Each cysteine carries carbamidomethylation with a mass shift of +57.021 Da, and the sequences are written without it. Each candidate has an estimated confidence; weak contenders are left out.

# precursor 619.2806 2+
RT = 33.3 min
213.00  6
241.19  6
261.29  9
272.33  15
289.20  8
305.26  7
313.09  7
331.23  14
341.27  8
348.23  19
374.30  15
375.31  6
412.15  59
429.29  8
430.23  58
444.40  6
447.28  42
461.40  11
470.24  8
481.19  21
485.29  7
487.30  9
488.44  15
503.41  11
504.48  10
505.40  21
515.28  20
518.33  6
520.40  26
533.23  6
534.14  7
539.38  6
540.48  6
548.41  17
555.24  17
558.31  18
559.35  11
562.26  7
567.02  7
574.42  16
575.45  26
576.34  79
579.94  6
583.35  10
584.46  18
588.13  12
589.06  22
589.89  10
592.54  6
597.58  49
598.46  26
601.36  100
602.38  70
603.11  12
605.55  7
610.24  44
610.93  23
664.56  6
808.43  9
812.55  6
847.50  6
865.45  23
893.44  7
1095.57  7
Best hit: [Carbamyl]-VTEGGSSSDVEK (very likely, 90%)
PTMs: carbamylation on the N-terminus
Monoisotopic mass: 1236.5470 Da
Order taken from the database: T2-E3, S7-K12
Peak identities: 412.15 [b4-H2O+], 430.23 [b4+], 610.24 [p-H2O++], 865.45 [y9+], 548.41 [y11++], 574.42 [b6+], 808.43 [y8+], 487.30 [b5+], 1095.57 [y11+], 847.50 [y9-H2O+]

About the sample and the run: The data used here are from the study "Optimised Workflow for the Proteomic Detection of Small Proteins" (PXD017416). Species: Bacillus subtilis subsp. subtilis str. 168. Sample conditions: strain: 168 trp+; material: cells; extract: Lys-C digest; method: LTQ Orbitrap Elite, CID. The experiment used CID for fragmentation. Fragment tolerance: 0.5 m/z.